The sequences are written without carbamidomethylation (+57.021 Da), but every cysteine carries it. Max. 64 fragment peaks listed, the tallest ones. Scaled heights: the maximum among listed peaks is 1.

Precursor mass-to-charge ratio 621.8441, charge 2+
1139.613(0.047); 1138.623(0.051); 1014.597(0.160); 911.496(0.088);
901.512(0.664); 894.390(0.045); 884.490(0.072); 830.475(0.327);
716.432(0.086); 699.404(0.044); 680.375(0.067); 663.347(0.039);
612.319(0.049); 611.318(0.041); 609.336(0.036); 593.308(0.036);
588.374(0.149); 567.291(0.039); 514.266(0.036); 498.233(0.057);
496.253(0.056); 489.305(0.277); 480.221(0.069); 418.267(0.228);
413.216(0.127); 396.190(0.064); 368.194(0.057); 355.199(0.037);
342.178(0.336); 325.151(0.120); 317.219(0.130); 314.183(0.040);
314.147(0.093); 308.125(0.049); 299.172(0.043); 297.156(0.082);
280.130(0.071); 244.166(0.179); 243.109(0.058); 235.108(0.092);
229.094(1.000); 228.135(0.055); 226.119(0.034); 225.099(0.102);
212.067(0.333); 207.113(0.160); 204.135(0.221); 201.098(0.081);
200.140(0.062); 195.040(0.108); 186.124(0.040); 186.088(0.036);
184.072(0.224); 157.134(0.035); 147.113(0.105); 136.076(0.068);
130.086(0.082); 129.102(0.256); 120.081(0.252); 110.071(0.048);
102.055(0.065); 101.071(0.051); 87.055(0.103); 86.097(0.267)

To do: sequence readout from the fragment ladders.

The precursor appears at m/z 621.8441 with charge 2+; its neutral mass is 1241.674 Da.

The y-ion series, read from the C-terminus, with a start of 19.018 (water plus a proton):
y1 147.113: +128.095 = K
y2 204.135: +57.022 = G
y3 317.219: +113.084 = L/I
y4 418.267: +101.048 = T
y5 489.305: +71.038 = A
y6 588.374: +99.069 = V
y7 716.432: +128.058 = Q
The last y ion falls 526.25 short of MH+, which corresponds to unidentified residues

The steps fix [526.25 Da]QVATLGK, where a mass stands for residues that they leave open. L is written for L/I.

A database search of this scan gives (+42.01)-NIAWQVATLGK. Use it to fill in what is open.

(+42.01)-NIAW accounts for the 526.25 gap (calc. 526.254).
Peptide mass: 1241.677 Da (calculated).

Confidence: 0.99
Peak identities: 147.11 is y1 +K, 204.14 is y2 +G, 317.22 is y3 +L, 418.27 is y4 +T, 489.31 is y5 +A, 588.37 is y6 +V, 716.43 is y7 +Q, 129.10 is y1-H2O, 130.09 is y1-NH3, 186.12 is y2-H2O, 699.40 is y7-NH3, 299.17 is QVA internal, 86.10 is imm(L/I), 87.06 is imm(N), 101.07 is imm(Q)